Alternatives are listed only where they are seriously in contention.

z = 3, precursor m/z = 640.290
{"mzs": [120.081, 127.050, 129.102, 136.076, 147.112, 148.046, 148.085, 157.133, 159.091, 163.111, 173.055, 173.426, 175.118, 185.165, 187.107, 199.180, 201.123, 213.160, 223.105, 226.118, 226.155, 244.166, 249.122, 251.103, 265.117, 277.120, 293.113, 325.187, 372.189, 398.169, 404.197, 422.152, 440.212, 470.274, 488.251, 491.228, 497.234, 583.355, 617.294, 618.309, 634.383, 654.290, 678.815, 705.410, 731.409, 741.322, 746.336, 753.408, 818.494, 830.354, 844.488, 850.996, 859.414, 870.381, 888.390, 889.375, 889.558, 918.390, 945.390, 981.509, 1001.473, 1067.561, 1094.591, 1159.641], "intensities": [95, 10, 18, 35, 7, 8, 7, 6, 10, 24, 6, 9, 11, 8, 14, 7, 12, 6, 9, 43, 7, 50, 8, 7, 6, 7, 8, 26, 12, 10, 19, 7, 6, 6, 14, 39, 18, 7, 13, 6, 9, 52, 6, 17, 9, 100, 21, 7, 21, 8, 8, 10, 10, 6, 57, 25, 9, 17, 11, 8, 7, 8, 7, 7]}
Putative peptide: GDPQVYEELFSYSC[Carbamidomethyl]PK - 99%
Mods: carbamidomethylation on C14
Calculated monoisotopic mass: 1917.8455 Da
Matched intensity: 66%
Cleavages seen: 11 of 15
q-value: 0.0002
Protein's organism: Homo sapiens
Annotated peaks:
741.322 → y6+
120.081 → Imm-F
888.390 → y7+
654.290 → y5+
244.166 → y2+
226.118 → internal PQ
491.228 → y4+
136.076 → Imm-Y
325.187 → internal PQV
746.336 → internal PQVYEE
404.197 → y3+
497.234 → b5+
129.102 → y1-H2O+
918.390 → b8+
488.251 → internal PQVY
617.294 → internal PQVYE
398.169 → b4+
223.105 → internal SY-CO
293.113 → internal YE
422.152 → internal YEE
226.155 → y2-H2O+
251.103 → internal SY
147.112 → y1+
1001.473 → y8+
870.381 → y7-H2O+
265.117 → internal YE-CO
440.212 → internal DPQV
173.055 → b2+

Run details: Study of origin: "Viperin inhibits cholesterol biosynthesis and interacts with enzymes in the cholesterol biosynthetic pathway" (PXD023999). Sample source (organism): Homo sapiens. The study asks how the antiviral protein viperin affects cholesterol biosynthesis and which proteins it binds. FLAG-tagged viperin or empty vector was expressed in HEK293T cells, and anti-FLAG immunoprecipitates were analysed by label-free proteomics in triplicate to define the viperin interactome. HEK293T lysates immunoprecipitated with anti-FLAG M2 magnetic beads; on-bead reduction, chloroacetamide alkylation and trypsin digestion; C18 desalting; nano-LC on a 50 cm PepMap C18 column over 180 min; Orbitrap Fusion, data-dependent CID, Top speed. Conditions of this sample: strain: HEK293T; material: cells; genotype: 3x-FLAG empty vector; treatment: anti-FLAG pull-down; extract: anti-FLAG immunoprecipitation. For digestion, trypsin was used. MS/MS on Orbitrap Fusion, fragmentation by HCD.